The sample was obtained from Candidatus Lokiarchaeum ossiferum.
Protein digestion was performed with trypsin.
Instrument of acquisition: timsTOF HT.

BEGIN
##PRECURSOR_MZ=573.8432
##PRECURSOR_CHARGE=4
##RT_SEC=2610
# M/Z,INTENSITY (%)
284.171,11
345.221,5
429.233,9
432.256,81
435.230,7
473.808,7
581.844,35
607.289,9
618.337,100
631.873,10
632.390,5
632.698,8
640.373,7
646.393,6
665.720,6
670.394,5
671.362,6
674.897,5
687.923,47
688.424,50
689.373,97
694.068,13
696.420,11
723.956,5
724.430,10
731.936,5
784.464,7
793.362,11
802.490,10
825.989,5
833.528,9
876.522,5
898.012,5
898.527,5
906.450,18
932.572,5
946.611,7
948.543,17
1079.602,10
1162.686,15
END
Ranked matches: unidentified
Neutral mass: 2291.344 Da